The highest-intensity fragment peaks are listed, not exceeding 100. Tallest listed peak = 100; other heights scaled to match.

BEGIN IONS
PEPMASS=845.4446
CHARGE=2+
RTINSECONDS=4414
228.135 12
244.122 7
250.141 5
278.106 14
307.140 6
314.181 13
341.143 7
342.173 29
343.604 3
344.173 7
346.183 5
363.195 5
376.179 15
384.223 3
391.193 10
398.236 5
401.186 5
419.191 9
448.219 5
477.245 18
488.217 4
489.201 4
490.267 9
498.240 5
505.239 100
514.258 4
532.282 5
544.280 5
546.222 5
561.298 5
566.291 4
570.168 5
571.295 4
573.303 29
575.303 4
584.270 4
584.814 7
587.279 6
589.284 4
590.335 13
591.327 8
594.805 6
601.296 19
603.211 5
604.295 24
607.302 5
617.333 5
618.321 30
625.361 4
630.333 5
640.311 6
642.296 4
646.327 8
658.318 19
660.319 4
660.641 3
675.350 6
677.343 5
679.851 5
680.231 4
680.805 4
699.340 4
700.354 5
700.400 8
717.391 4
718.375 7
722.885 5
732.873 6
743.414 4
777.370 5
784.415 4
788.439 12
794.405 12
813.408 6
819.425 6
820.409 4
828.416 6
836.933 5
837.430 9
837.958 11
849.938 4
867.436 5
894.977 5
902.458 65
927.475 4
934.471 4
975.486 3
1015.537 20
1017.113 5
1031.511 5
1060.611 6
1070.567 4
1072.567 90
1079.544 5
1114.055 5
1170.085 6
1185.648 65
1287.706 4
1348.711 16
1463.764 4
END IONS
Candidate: NLNYIGLGQLDLDNK (very high, 99%)
Modifications: none
Chemical formula: C74H120N20O25
Bond coverage: 9 of 14
Explained peaks: y_3 376.179, y_5 604.295, y_6 717.391, y_8 902.458, y_9 1015.537, y_10 1072.567, y_11 1185.648, y_12 1348.711, b_2 228.135, b_3 342.173, b_4 505.239, b_5 618.321, b_6 675.350, b_7 788.439, y_6-NH3 700.354, y_11-NH3++ 584.814, y_13-H2O++ 722.885, b_4-NH3 488.217, b_5-NH3 601.296, b_6-NH3 658.318, b_8-NH3 828.416, a_3 314.181, a_4 477.245, prec-NH3++ 836.933, int(NYIG) 448.219, prec-NH3++ isotope 837.430

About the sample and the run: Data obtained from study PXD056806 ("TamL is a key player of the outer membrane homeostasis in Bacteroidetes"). Sample organism: Flavobacterium johnsoniae. Conditions of this sample: medium: CYE medium. The sample was digested using trypsin. MS instrument: timsTOF Pro.